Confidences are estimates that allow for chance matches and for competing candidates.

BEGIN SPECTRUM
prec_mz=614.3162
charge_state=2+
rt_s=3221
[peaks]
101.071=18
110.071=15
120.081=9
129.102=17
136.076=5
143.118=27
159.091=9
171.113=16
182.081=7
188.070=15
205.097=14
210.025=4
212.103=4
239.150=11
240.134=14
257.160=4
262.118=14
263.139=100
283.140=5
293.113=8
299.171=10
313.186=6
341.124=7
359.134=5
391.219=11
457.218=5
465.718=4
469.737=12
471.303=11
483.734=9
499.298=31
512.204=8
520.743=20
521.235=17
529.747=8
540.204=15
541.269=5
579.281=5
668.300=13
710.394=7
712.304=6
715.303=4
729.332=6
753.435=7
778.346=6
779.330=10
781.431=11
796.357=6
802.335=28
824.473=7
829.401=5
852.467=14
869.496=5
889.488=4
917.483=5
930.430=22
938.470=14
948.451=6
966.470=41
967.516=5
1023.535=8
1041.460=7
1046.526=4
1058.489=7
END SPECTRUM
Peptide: GSRVVPNAANGW
Certainty: 99%
Chemical formula: C53H82N18O16 | Backbone bonds with an ion: 6 of 11 | Measured neutral mass: 1226.618 Da
Peak identities: 205.097 y1; 262.118 y2; 729.332 y7; 499.298 b5; 710.394 b7; 781.431 b8; 391.219 b8^2; 852.467 b9; 1023.535 b11; 359.134 y3-NH3; 712.304 y7-NH3; 471.303 a5; 753.435 a8; 824.473 a9; 159.091 Imm-W

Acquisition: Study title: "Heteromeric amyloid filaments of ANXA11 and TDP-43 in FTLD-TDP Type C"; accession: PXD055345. Species sampled: Homo sapiens. Recorded for this sample: material: prefrontal cortex, sarkosyl-insoluble filament extract; clinical group: FTLD-TDP type C; extract: sarkosyl-insoluble, chymotrypsin digest; fraction: 3. The proteins had been digested by chymotrypsin. Instrument and fragmentation method: Q Exactive Plus, HCD.